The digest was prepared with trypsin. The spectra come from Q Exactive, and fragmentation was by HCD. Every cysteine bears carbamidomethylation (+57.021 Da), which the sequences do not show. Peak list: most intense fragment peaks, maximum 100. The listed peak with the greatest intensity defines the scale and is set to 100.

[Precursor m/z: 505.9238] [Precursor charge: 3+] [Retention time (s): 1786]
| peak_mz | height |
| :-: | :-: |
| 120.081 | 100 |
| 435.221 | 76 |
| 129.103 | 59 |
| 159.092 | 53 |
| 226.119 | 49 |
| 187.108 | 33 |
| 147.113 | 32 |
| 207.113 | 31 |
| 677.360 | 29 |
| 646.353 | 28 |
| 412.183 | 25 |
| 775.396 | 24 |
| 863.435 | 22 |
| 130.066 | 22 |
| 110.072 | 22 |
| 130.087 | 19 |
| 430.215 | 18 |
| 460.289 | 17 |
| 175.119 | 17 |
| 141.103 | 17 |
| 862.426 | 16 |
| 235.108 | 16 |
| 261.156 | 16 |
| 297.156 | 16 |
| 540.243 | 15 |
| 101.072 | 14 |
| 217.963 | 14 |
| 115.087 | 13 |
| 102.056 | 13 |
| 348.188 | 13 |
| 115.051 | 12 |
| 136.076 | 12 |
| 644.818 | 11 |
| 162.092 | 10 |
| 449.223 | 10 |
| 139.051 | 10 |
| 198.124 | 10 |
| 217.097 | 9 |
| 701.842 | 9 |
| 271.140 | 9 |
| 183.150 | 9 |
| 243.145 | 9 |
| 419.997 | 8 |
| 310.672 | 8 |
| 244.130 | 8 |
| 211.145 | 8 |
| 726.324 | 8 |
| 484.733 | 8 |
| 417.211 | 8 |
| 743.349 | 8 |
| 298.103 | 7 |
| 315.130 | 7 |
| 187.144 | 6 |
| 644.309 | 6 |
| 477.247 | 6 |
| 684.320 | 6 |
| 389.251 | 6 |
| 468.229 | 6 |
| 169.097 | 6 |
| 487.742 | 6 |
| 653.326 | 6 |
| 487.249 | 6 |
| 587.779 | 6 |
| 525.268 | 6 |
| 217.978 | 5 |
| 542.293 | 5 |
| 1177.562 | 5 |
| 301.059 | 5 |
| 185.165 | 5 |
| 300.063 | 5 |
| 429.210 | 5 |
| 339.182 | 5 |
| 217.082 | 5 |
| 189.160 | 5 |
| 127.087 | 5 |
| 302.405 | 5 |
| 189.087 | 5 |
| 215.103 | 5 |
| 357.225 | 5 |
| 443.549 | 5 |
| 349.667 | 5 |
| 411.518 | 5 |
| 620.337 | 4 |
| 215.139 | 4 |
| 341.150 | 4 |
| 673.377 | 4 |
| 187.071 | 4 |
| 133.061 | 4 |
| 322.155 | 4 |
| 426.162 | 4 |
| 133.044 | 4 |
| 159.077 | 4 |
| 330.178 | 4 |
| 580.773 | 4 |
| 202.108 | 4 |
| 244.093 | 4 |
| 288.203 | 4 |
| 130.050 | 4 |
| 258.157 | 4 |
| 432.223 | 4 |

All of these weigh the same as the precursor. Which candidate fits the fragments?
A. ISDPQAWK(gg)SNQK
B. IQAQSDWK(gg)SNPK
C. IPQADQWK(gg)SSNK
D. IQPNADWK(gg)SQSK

It is C, IPQADQWK(gg)SSNK. Per candidate, the matched b and y ions number 2 for A, 2 for B, 13 for C and 3 for D.

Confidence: 99%
Fragment ions: 147.113 = y1, 261.156 = y2, 348.188 = y3, 435.221 = y4, 677.360 = y5, 339.182 = y5²⁺, 863.435 = y6, 432.223 = y6²⁺, 1177.562 = y9, 701.842 = y11²⁺, 468.229 = y11³⁺, 211.145 = b2, 525.268 = b5, 653.326 = b6, 129.103 = y1-H2O, 130.087 = y1-NH3, 243.145 = y2-H2O, 244.130 = y2-NH3, 330.178 = y3-H2O, 417.211 = y4-H2O, 487.249 = y7-H2O²⁺, 487.742 = y7-NH3²⁺, 580.773 = y9-NH3²⁺, 644.309 = y10-H2O²⁺, 183.150 = a2, 297.156 = PQA internal, 315.130 = QAD internal, 412.183 = PQAD internal, 540.243 = PQADQ internal, 726.324 = PQADQW internal, 101.072 = immonium Q, 159.092 = immonium W